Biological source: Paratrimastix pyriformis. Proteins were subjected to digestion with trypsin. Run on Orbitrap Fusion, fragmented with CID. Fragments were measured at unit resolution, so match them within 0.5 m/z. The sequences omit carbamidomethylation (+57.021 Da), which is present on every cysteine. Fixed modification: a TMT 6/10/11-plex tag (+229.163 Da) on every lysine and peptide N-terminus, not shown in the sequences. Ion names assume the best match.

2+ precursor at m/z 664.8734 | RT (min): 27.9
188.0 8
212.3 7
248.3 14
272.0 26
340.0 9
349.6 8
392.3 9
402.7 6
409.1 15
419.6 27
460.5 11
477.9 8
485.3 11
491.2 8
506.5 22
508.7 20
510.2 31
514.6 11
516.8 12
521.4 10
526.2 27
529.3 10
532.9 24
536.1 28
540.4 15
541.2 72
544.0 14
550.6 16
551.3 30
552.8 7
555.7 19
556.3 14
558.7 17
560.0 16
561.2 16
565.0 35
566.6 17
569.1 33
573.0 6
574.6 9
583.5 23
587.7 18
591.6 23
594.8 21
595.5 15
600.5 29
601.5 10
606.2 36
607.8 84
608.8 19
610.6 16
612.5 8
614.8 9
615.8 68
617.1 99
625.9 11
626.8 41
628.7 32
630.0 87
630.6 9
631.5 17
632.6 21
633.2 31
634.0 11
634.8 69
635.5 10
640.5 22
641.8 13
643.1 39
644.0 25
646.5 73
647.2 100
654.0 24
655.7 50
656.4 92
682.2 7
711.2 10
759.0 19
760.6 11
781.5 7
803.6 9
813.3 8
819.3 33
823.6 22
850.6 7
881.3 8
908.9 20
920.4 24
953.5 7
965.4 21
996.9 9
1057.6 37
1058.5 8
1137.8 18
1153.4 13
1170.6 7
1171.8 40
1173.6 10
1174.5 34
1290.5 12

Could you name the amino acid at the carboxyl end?
Arginine, i.e. R.

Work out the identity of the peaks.
y2 at 272.0, y3 at 409.1, y4 at 510.2, a3 at 541.2, b3-H2O at 551.3, b3 at 569.1, y5 at 647.2, p-H2O++ at 655.7, b4 at 682.2, b5 at 819.3, b6 at 920.4, b7 at 1057.6, b7 isotope at 1058.5

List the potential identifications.
PNQLHTHPR 90%